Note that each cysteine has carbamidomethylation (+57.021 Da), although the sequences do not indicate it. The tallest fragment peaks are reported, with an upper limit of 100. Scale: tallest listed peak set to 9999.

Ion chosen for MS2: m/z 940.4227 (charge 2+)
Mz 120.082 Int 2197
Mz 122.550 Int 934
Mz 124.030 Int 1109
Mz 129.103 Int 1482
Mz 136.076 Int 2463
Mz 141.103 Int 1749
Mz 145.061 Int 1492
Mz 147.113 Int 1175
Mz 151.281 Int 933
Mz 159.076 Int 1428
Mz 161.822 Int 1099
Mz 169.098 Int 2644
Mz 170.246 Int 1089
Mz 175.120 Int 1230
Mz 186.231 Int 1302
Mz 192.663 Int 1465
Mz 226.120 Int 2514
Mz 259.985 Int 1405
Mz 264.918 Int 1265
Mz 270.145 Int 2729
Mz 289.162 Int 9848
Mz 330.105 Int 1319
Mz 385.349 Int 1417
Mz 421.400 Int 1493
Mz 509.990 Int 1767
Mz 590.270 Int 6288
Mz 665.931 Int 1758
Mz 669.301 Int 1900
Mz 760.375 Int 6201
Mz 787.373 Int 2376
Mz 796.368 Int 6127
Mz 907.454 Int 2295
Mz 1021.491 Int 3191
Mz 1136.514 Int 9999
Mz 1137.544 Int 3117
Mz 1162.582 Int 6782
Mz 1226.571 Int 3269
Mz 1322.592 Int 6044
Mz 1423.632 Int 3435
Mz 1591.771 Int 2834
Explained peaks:
  175.120 y(1) +R
  289.162 y(2) +N
  590.270 y(4) +WD
  760.375 y(6) +GI
  907.454 y(7) +F
  1021.491 y(8) +N
  1136.514 y(9) +D
  1322.592 y(10) +W
  1423.632 y(11) +T
  796.368 y(13)(2+) +PA
  145.061 b(2) +GS
  787.373 y(13)-H2O(2+)
  141.103 PA-CO internal
  169.098 PA internal
  270.145 PAT internal
  120.082 Imm-F
Likeliest peptide: GSGSPATWDNFGIWDNR
Estimated confidence: 0.99
Mods: none
Formula: C83H114N24O27
Backbone bonds with an ion: 11 of 16
Protein: Protein phosphatase Mn(2+)-dependent 1K (PPM1K, Q8N3J5)
Organism: Homo sapiens

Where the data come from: The sample is from Homo sapiens. Fragmentation was carried out by HCD.